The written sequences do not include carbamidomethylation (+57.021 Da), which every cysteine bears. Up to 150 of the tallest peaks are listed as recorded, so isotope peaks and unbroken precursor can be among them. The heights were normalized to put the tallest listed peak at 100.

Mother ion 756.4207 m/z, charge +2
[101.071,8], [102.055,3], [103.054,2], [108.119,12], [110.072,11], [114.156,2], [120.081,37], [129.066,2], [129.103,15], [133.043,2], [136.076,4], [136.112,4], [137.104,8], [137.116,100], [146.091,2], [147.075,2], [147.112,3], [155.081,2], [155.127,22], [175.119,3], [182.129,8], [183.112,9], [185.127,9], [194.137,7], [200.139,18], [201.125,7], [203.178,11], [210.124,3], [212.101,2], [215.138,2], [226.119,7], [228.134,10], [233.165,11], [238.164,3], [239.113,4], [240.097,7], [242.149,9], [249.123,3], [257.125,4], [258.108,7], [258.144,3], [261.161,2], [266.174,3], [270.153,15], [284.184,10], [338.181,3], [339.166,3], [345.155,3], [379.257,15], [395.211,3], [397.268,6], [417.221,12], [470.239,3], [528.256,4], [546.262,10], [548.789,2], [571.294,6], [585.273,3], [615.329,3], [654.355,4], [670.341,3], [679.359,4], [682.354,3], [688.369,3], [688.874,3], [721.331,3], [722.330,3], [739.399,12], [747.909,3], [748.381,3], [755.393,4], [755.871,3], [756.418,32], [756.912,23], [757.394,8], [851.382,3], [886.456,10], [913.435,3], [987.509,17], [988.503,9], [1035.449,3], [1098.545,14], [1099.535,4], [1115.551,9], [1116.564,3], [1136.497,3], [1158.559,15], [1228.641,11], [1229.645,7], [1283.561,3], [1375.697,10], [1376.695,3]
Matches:
  K(+8.01)FIQTFGK(+8.01)EFDK(+8.01), near certain
Chemical formula: C53[13C]18H106N10[15N]6O19; Precursor error: +1.5 ppm; Share of listed intensity explained: 52%; Cleavages seen: 10 of 11; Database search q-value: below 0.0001; Protein: DNA-dependent protein kinase catalytic subunit (PRKDC, P78527); Organism: Homo sapiens
What each peak is: 155.127 = y1, 270.153 = y2, 417.221 = y3, 546.262 = y4, 739.399 = y6, 886.456 = y7, 987.509 = y8, 1115.551 = y9, 1228.641 = y10, 1375.697 = y11, 688.369 = y11²⁺, 284.184 = b2, 397.268 = b3, 679.359 = b11²⁺, 137.116 = y1-H2O, 528.256 = y4-H2O, 1098.545 = y9-NH3, 266.174 = b2-H2O, 379.257 = b3-H2O, 670.341 = b11-H2O²⁺, 747.909 = precursor-NH3²⁺, 756.418 = precursor²⁺, 101.071 = immonium Q, 102.055 = immonium E, 120.081 = immonium F, 688.874 = y11²⁺ M+1, 1229.645 = y10 M+1, 1376.695 = y11 M+1

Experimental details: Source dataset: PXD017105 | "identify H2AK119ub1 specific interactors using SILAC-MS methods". Source species: Homo sapiens. Enzyme used for proteolysis: trypsin. Acquisition: HCD on Q Exactive.